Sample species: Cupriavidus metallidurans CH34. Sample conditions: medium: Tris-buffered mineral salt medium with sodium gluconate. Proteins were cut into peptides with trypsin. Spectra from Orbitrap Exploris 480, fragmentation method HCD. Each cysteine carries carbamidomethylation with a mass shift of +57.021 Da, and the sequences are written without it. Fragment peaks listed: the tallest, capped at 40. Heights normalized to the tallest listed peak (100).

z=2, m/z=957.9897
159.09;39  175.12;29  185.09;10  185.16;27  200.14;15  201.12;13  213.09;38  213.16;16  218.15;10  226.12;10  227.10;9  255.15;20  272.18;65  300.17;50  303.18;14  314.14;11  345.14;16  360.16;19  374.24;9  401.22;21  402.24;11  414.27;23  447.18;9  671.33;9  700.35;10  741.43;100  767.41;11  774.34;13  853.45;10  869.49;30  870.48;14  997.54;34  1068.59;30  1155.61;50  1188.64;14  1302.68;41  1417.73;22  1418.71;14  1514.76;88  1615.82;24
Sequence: WLTPDFSAQQPELVQR - 0.99
Calculated mass: 1913.9636 Da
Matched intensity: 78%
Bonds covered: 11 of 15
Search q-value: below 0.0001
Precursor neutral mass: 1913.965 Da
Order taken from the database: W1-L2, P4-D5, P11-L13
What each peak is: 175.12 -> y1, 303.18 -> y2, 402.24 -> y3, 741.43 -> y6, 869.49 -> y7, 997.54 -> y8, 1068.59 -> y9, 1155.61 -> y10, 1302.68 -> y11, 1514.76 -> y13, 1615.82 -> y14, 300.17 -> b2, 401.22 -> b3, 700.35 -> y12-H2O^2, 272.18 -> a2, 185.09 -> internal PD-CO, 185.16 -> internal LV-CO, 213.09 -> internal PD, 213.16 -> internal LV, 226.12 -> internal QP, 227.10 -> internal PE, 314.14 -> internal TPD, 360.16 -> internal PDF, 159.09 -> imm. W